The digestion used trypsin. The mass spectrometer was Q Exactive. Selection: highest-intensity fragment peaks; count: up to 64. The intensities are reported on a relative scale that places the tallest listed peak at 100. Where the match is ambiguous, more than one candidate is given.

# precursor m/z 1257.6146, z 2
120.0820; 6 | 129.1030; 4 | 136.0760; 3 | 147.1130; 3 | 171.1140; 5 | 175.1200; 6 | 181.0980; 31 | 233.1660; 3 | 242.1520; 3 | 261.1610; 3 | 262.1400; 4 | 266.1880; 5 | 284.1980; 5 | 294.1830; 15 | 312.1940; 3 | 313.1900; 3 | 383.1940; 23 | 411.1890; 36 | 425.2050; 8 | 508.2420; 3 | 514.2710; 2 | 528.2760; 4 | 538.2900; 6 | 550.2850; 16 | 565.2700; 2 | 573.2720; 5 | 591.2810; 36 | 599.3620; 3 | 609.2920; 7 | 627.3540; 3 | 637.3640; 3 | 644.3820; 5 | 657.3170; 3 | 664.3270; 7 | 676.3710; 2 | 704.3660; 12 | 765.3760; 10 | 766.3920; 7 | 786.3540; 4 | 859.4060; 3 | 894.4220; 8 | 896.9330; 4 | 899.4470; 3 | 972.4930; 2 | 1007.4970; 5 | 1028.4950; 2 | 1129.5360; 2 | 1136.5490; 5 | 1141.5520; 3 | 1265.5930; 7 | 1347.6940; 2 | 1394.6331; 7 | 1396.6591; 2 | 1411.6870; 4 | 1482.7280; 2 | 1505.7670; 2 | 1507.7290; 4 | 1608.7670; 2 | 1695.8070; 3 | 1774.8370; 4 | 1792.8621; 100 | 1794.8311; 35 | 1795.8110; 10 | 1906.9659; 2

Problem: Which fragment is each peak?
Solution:
m/z 120.0820: imm(F)
m/z 175.1200: y1
m/z 294.1830: LPT-H2O internal
m/z 312.1940: LPT internal
m/z 383.1940: a4
m/z 411.1890: b4
m/z 508.2420: b5
m/z 550.2850: y4
m/z 591.2810: b6-H2O
m/z 609.2920: b6
m/z 657.3170: PSTLEE internal
m/z 664.3270: y5
m/z 704.3660: b7-H2O
m/z 765.3760: y6
m/z 894.4220: y7
m/z 896.9330: y15(2+)
m/z 1136.5490: y9
m/z 1265.5930: y10
m/z 1394.6331: y11
m/z 1507.7290: b14
m/z 1608.7670: y13
m/z 1695.8070: y14
m/z 1774.8370: y15-H2O
m/z 1792.8621: y15

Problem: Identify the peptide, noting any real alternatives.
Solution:
1. (pyro)-QADLPTIPSTLEEELETNPFMR: high, 99%

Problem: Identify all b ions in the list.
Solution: b4, b5, b6 and b14.

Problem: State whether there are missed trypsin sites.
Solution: No missed sites.

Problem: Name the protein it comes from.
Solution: Hydroxyacylglutathione hydrolase cytoplasmic (GLX2-2, O24496), residues 206 to 227; number of other genes with the same peptide: 2.